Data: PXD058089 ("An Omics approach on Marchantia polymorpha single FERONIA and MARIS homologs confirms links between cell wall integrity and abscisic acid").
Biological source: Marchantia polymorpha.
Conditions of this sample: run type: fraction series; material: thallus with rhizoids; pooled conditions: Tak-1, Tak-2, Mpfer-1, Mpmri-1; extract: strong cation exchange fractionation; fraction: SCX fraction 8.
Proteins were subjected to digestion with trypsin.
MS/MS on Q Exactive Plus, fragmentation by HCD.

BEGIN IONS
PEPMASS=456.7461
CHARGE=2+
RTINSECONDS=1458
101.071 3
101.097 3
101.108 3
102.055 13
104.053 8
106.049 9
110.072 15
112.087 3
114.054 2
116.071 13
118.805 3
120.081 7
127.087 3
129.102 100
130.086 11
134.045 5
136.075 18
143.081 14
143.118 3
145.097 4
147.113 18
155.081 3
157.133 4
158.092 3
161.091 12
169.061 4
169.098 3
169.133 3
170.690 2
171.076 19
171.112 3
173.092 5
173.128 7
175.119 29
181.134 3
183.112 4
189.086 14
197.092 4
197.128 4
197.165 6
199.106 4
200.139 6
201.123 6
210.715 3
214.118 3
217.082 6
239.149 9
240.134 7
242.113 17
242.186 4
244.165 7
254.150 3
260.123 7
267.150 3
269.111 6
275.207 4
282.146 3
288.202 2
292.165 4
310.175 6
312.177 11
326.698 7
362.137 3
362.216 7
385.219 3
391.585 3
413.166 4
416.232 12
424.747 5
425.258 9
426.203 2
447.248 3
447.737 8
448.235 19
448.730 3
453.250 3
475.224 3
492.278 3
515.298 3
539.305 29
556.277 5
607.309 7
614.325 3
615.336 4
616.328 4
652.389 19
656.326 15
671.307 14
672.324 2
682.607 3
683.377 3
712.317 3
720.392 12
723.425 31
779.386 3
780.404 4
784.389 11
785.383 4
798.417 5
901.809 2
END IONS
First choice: KLDVM[Oxidation]YK
ID confidence: 99%
Alternative assignments: none
PTMs: oxidation on M5
Elemental formula: C41H69N9O12S
Explained intensity: 32%
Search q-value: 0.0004
Protein: 5-amino-6-(5-phosphoribosylamino)uracil reductase (AXG93_1774s1330, A0A176W314)
Neutral mass: 911.478 Da
Order not shown by the fragments: V4-M5
Annotation:
ion	m/z
y(1)-H2O	129.102
precursor-NH3++	448.235
y(1)	147.113
imm Y	136.075
y(5)	671.307
y(6)-CH4SO	720.392
y(6)	784.389
y(1)-NH3	130.086
precursor-H2O++	447.737
imm M	104.053
y(5)-CH4SO	607.309
y(2)	310.175
y(4)	556.277
precursor-CH4SO++	424.747
y(2)-H2O	292.165
b(2)	242.186
a(1)	101.108
y(4)-CH4SO	492.278